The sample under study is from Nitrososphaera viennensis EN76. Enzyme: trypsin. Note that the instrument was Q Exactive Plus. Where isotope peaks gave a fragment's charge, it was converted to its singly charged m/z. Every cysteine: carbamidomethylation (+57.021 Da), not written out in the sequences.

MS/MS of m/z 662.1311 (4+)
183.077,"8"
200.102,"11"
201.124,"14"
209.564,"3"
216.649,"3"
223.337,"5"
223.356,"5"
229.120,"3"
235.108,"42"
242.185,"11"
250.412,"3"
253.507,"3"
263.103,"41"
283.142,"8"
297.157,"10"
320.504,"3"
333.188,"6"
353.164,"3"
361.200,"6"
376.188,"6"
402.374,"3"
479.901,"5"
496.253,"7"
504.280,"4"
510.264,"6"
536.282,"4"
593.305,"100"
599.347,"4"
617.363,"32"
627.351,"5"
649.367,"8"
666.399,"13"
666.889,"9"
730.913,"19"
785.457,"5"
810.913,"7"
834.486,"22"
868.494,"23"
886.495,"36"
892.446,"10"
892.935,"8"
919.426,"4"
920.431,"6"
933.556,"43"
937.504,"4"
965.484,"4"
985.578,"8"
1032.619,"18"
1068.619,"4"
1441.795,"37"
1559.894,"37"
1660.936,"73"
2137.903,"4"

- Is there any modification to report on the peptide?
  None.

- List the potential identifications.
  {"DFLKLPATVTVEGNKVVIKPYGTR": 0.99}

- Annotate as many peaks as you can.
  int. TV at 201.12, int. VE at 229.12, a2 at 235.11, int. LK at 242.19, b2 at 263.10, y5²⁺ at 297.16, y3 at 333.19, y6²⁺ at 361.20, b3 at 376.19, y4 at 496.25, b4 at 504.28, y5 at 593.31, b5-H2O at 599.35, b5 at 617.36, b12-NH3²⁺ at 649.37, y12²⁺ at 666.40, y13²⁺ at 730.91, b7 at 785.46, y7 at 834.49, b8-H2O at 868.49, b8 at 886.50, y8 at 933.56, b9 at 985.58, y9 at 1032.62, b10-H2O at 1068.62, y14 at 1559.89, y15 at 1660.94

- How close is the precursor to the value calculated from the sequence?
  The error is 0.0 ppm relative to the theoretical m/z of 662.1311.